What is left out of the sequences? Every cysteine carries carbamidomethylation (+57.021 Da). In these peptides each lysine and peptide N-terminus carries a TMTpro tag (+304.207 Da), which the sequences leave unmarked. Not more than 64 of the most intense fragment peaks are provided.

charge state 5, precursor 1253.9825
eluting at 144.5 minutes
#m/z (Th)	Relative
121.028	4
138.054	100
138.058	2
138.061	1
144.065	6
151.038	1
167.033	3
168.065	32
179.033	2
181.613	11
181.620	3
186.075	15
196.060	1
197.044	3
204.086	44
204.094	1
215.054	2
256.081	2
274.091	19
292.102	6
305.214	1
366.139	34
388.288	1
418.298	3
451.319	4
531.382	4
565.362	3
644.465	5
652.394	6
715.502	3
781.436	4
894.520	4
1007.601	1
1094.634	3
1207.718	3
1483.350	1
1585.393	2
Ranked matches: unidentified

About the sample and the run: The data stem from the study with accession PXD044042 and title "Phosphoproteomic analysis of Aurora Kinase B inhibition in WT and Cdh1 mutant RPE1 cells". The analysed material came from Homo sapiens. The study asks how inhibition of Aurora kinase B with barasertib changes protein phosphorylation in wild-type and Cdh1 mutant RPE1 cells. Conditions were multiplexed with TMT16 labelling, and phosphopeptides were enriched and analysed; both runs hold the pooled labelled mix. Conditions of this sample: strain: RPE1; material: cells; tmt mix: wild type and Cdh1 mutant, barasertib and untreated. The proteins had been digested by trypsin. Precursors were fragmented using HCD; instrument: Orbitrap Eclipse.